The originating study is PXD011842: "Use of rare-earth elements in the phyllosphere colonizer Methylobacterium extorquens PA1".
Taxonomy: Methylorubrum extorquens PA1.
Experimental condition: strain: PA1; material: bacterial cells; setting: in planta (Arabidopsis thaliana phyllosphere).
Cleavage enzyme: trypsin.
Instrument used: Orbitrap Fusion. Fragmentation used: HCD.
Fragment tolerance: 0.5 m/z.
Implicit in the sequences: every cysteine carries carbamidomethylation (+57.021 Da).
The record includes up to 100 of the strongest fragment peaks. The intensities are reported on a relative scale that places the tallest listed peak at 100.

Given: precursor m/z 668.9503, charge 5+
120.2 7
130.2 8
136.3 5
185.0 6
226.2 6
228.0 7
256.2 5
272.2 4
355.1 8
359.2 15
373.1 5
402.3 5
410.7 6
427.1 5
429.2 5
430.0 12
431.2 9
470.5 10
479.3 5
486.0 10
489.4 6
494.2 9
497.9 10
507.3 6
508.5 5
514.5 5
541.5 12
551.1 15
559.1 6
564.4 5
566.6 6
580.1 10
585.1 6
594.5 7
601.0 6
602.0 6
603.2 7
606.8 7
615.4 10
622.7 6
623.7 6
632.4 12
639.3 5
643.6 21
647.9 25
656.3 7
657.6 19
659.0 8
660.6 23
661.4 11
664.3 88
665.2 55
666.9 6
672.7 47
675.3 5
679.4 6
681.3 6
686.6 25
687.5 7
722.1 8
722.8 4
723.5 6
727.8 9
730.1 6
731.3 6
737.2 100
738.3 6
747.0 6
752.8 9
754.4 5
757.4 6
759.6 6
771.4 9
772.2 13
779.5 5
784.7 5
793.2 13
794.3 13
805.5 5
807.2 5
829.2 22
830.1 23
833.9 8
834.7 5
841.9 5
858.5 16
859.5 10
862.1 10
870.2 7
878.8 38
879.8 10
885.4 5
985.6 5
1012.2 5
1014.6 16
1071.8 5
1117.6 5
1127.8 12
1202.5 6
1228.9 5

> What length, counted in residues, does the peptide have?
29 residues.

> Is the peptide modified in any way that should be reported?
The answer is no.

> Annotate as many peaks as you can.
y5 632.4
y7 +LL 858.5
y7++ 430.0
y9 +GV 1014.6
y10 +L 1127.8
y12++ +DE 686.6
y14++ +GI 771.4
y15++ +D 829.2
y16++ +V 878.8
b4 494.2
b6 +QH 759.6
b9++ +ILD 551.1
b11++ +EN 672.7
b12++ +E 737.2
b17+++ 657.6
b10++ or y5-NH3 615.4
y7 M+1 859.5

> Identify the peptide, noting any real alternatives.
VQEHQHILDENEIVDGIDELGVLLYGHKK [99%]

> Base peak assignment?
The peak at m/z 737.2 is b12++: the first 12 residues (VQEHQHILDENE), charge 2+.

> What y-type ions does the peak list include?
y5, y7, y9, y10, y12, y14, y15 and y16.

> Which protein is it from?
Homospermidine synthase (KEC54_11670, A0AAX3WKM8), residues 349 to 377 (other genes whose proteins hold it: 2).